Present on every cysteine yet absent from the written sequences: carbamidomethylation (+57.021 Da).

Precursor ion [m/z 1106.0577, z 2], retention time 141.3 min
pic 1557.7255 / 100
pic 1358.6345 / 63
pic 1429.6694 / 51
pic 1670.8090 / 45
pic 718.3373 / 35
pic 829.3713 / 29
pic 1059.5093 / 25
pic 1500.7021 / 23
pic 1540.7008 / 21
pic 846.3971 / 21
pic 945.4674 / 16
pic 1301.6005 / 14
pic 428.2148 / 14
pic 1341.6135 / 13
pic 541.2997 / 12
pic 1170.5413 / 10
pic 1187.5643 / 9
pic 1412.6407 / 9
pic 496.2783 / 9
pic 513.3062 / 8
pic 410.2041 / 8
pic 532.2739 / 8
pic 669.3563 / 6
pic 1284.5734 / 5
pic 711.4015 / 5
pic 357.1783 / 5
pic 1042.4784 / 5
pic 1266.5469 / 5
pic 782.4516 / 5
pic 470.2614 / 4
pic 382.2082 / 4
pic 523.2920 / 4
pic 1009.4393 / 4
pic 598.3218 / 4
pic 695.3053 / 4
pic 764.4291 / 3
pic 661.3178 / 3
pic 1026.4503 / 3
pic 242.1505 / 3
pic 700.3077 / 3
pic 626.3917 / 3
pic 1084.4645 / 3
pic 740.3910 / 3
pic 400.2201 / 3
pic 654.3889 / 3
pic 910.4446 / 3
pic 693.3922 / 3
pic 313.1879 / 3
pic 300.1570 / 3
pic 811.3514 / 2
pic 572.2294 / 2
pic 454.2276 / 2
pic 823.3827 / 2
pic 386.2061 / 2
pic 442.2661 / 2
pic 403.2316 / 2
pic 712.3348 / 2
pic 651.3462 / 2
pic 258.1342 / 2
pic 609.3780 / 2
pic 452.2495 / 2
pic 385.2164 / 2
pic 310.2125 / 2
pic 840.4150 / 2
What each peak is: y3 +QQK 403.23; y4 +E 532.27; y5 +E 661.32; y6 +G 718.34; y7 +Q 846.40; y8 +V 945.47; y9 +N 1059.51; y10 +Q 1187.56; y11 +N 1301.60; y12 +G 1358.63; y13 +A 1429.67; y14 +A 1500.70; y15 +G 1557.73; y16 +L 1670.81; b3 +AGL 242.15; b4 +A 313.19; b5 +D 428.21; b6 +I 541.30; b7 +L 654.39; b8 +G 711.40; b9 +A 782.45; y3-NH3 386.21; y7-NH3 829.37; y9-NH3 1042.48; y10-NH3 1170.54; y11-NH3 1284.57; y12-NH3 1341.61; y13-NH3 1412.64; y15-NH3 1540.70; b5-H2O 410.20; b6-H2O 523.29; b8-H2O 693.39; b9-H2O 764.43; a5 400.22; a6 513.31; a7 626.39; int(LAD) 300.16; int(GLAD) 357.18
Best hit: AGLADILGAAGNQNVQGEEQQK
Confidence: 99%
Other candidates: nothing close
Modified residues: none | Chemical formula: C91H151N29O35 | Theoretical neutral mass: 2210.0927 Da | Precursor mass error: +3.7 ppm | Matched intensity: 88% | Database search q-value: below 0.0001 | From protein: fructose-bisphosphatase (BN1205_004290, A0A0F7VES8) | Observed mass: 2210.101 Da | Order not fixed by the main ion series: A1-L3, Q20-K22

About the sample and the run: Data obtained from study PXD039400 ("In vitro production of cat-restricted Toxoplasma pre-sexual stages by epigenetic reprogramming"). The study covers Homo sapiens and Toxoplasma gondii RH. The sample: strain: RH AP2XII-1 mAID / AP2XI-2 mAID; material: infected human foreskin fibroblast cells; genotype: AP2XII-1 and AP2XI-2 conditional double knockdown (auxin-inducible degron); treatment: indole-3-acetic acid (AP2 depletion); time: 48 h; medium: DMEM with 10% fetal bovine serum. The digesting enzyme was trypsin. Instrument of acquisition: Q Exactive HF.